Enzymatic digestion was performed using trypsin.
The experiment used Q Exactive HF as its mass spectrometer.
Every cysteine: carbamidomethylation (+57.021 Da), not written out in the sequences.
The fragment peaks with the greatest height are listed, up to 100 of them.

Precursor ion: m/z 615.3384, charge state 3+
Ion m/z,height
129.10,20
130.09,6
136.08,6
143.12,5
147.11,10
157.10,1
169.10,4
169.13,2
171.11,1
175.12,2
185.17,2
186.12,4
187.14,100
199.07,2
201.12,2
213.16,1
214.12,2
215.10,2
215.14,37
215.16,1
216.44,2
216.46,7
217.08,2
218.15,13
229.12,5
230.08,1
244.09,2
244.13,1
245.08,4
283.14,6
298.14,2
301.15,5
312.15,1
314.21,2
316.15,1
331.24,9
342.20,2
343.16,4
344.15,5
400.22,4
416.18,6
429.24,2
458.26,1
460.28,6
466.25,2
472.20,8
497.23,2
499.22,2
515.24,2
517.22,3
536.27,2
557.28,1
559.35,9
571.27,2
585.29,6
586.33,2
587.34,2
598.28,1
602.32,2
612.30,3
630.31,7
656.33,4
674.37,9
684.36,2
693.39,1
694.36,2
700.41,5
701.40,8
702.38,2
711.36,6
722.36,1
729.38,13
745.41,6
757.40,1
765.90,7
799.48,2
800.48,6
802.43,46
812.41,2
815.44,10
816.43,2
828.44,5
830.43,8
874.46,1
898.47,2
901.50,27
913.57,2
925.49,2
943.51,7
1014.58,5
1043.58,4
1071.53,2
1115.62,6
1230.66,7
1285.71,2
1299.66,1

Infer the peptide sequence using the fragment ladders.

The precursor m/z of 615.3384 at charge 3+ translates to a neutral mass of 1842.993 Da.

Starting from water plus a proton (19.018), the y series reads from the C-terminus:
y1 147.11: +128.09 = K
y2 218.15: +71.04 = A
y3 331.24: +113.09 = L/I
y4 460.28: +129.04 = E
y5 559.35: +99.07 = V
y6 674.37: +115.02 = D
y7 745.41: +71.04 = A
y8 802.43: +57.02 = G
y9 901.50: +99.07 = V
y10 1014.58: +113.08 = L/I
y11 1115.62: +101.04 = T
y12 1230.66: +115.04 = D
Delta (MH+ - last y): 613.34 = residues left unassigned

The b ions, taken from the N-terminus, build up from a proton (1.007):
b2 215.14: +214.13 = a mass that would fit L/I + T
b3 314.21: +99.07 = V
b4 429.24: +115.03 = a gap consistent with D
b? 729.38: +300.14 = a mass that would fit H + Y, or N + W
b? 830.43: +101.05 = T
b? 943.51: +113.08 = L/I

b 429.24 plus y 1230.66 differs from the neutral mass plus two protons by 185.11 = a mass that would fit G + K

From these steps alone: [214.13 Da]V[115.03 Da][185.11 Da]DTLVGADVELAK. Each L may be isoleucine.

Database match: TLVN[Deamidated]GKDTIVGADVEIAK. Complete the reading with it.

214.13: TL, 214.132 by calculation
115.03: N[Deamidated], 115.027 by calculation
185.11: GK, 185.116 by calculation
Total: 1842.994 Da calculated, 1842.993 Da from the precursor.

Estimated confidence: confident
Matched peaks:
| m/z | ion |
|---|---|
| 147.11 | y1 |
| 218.15 | y2 |
| 331.24 | y3 |
| 460.28 | y4 |
| 559.35 | y5 |
| 674.37 | y6 |
| 745.41 | y7 |
| 802.43 | y8 |
| 901.50 | y9 |
| 1014.58 | y10 |
| 1115.62 | y11 |
| 1230.66 | y12 |
| 765.90 | y15²⁺ |
| 815.44 | y16²⁺ |
| 215.14 | b2 |
| 314.21 | b3 |
| 429.24 | b4 |
| 729.38 | b7 |
| 830.43 | b8 |
| 943.51 | b9 |
| 757.40 | b15²⁺ |
| 129.10 | y1-H2O |
| 130.09 | y1-NH3 |
| 201.12 | y2-NH3 |
| 711.36 | b7-H2O |
| 812.41 | b8-H2O |
| 925.49 | b9-H2O |
| 684.36 | b14-NH3²⁺ |
| 187.14 | a2 |
| 157.10 | internal VG |
| 185.17 | internal LV-CO |
| 186.12 | internal GK |
| 199.07 | internal DT-H2O |
| 213.16 | internal LV |
| 215.10 | internal VN[Deamidated] |
| 217.08 | internal DT |
| 229.12 | internal VE |
| 244.09 | internal GAD |
| 244.13 | internal KD |
| 301.15 | internal N[Deamidated]GK |
| 342.20 | internal VEI |
| 343.16 | internal VGAD |
| 344.15 | internal DVE |
| 400.22 | internal VN[Deamidated]GK |
| 416.18 | internal N[Deamidated]GKD |
| 458.26 | internal KDTI |